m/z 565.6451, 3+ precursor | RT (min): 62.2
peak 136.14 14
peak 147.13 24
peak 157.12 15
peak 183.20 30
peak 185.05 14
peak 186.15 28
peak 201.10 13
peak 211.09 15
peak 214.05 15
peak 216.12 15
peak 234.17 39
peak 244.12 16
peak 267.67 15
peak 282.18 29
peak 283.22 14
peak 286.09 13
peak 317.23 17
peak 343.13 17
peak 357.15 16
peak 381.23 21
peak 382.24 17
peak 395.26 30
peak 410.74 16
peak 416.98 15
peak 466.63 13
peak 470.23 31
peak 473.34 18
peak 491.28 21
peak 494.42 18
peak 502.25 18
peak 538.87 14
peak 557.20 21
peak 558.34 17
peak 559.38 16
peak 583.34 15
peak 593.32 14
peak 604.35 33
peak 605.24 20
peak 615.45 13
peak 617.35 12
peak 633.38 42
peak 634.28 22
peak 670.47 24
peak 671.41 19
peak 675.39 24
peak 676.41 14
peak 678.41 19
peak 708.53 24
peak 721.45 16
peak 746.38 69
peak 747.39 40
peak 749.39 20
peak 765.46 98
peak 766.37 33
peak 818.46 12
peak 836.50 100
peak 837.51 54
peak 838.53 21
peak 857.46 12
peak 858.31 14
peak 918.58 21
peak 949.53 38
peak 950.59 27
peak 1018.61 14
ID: YGMPIAILAGDVLFSK (99%)
Calculated mass: 1693.9113 Da; Backbone bonds with an ion: 9 of 15; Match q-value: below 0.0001; Protein: Polyprenyl synthetase (Nmar_0312, A9A424); Taxon: Nitrosopumilus maritimus
Matched peaks: 136.14 imm(Y); 147.13 y1; 216.12 y2-18; 234.17 y2; 381.23 y3; 494.42 y4 or b10^2; 593.32 y5; 633.38 b6; 634.28 b6 13C; 708.53 y6; 746.38 b7; 747.39 b7 13C; 765.46 y7; 766.37 y7 13C; 836.50 y8; 837.51 y8 13C; 949.53 y9; 950.59 y9 13C

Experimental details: Sample source (organism): Nitrosopumilus maritimus SCM1. Mid-exponential cells; proteins extracted by modified bead-beating method, trypsin digested; LC-MS/MS on Dionex nanoLC coupled to Thermo Orbitrap Fusion. Protease: trypsin. MS/MS acquired on Orbitrap Fusion. Fragment m/z values are accurate only to about 0.5.